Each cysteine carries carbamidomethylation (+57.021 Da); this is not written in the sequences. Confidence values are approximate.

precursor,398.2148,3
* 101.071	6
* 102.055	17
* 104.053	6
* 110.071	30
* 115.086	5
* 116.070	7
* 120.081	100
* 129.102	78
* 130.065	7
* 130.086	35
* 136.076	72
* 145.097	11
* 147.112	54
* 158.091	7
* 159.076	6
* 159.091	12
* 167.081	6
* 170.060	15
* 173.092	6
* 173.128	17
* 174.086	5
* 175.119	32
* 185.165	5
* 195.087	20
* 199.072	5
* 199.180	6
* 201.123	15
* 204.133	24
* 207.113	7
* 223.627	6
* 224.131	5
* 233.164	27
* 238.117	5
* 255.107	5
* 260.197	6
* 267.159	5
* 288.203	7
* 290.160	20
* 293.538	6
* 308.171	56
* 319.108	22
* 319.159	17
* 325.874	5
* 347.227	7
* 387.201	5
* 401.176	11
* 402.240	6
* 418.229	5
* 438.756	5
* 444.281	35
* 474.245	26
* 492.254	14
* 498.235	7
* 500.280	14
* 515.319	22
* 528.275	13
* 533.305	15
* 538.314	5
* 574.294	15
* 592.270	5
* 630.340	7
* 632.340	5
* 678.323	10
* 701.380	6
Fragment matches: {"147.112": "y1", "260.197": "y2", "347.227": "y3", "444.281": "y4", "515.319": "y5", "630.340": "y6", "701.380": "y7", "195.087": "b2", "308.171": "b3", "492.254": "b5", "678.323": "b7", "129.102": "y1-H2O", "130.086": "y1-NH3", "290.160": "b3-H2O", "474.245": "b5-H2O", "110.071": "H immonium"}
Likeliest peptide: HGLPSADAPSLK
Confidence: confident, 99%
Not ruled out: -
Modified residues: none
Elemental formula: C52H85N15O17
Bond coverage: 9 of 11
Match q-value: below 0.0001
Neutral mass: 1191.623 Da

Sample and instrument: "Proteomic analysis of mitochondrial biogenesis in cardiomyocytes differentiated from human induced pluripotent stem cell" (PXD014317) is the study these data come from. Species listed for the study: Homo sapiens and Mus musculus. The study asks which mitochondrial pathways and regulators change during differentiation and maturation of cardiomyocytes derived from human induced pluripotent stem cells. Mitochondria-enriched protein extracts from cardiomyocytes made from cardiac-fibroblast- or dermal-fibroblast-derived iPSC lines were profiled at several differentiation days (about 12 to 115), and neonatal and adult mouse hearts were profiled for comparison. Conditions of this sample: material: iPSC-derived cardiomyocytes; time: day 105 of differentiation; extract: mitochondria-enriched protein extract. Digestion protease: trypsin. Instrument of acquisition: Q Exactive.